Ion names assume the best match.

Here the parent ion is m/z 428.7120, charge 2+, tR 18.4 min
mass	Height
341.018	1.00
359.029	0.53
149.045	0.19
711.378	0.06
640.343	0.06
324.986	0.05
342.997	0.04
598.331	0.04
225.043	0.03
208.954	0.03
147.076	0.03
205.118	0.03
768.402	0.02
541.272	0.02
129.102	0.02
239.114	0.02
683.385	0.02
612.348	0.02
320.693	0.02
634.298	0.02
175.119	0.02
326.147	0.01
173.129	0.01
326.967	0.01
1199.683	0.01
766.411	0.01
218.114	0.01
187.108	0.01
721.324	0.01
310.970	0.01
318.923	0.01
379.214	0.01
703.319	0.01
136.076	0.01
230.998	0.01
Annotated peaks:
y2: 205.118
b2: 239.114
b3: 326.147
y2-H2O: 187.108
b7-H2O: 634.298
b8-H2O: 721.324
Matches:
* THSPAGTSV: 90%
Mods: none | Error: +0.9 ppm | Organism: Homo sapiens | Observed mass: 855.409 Da

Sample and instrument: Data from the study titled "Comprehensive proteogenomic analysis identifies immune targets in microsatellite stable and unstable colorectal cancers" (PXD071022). The specimen is from Homo sapiens. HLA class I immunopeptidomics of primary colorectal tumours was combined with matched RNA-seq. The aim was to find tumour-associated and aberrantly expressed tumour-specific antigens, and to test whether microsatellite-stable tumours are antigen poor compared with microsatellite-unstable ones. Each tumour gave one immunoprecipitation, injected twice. Conditions of this sample: material: primary tumor tissue (colon); clinical group: colorectal adenocarcinoma; extract: HLA class I peptides (W6/32 immunoprecipitation). The samples were not digested with a protease. For these measurements the instrument was Orbitrap Ascend.